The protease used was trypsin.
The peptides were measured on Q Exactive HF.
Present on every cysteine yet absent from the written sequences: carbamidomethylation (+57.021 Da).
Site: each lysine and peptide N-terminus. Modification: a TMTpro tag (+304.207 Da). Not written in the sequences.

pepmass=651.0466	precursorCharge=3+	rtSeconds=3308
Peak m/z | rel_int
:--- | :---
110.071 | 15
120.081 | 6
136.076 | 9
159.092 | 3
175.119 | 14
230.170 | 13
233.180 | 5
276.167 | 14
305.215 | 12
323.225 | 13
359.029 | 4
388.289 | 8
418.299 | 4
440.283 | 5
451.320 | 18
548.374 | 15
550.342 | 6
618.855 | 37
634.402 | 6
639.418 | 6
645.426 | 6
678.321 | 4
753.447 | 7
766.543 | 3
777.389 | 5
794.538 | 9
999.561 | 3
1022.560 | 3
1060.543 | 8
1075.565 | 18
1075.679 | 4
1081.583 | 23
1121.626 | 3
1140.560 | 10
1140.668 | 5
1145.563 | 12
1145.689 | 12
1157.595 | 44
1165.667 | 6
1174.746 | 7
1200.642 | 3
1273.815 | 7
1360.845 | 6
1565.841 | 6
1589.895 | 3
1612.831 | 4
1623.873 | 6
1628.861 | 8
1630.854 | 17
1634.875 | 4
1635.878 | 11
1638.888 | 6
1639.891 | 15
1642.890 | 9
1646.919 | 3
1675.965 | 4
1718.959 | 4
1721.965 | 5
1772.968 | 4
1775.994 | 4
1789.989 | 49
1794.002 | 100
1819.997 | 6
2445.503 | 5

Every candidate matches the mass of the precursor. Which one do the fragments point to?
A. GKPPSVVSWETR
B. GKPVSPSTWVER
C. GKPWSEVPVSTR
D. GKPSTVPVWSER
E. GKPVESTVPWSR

A fits best. b and y ions matched: 13 for A, 7 for B, 7 for C, 5 for D and 5 for E.

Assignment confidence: 99%
Fragment annotation: y1 175.119; y2 276.167; y5 678.321; y6 777.389; y9 1060.543; y10 1157.595; y11 1589.895; b2 794.538; b5 1075.679; b6 1174.746; b7 1273.815; b8 1360.845; b10 1675.965; y10-17 1140.560; a2 766.543; immonium W 159.092; cleaved tag 305.215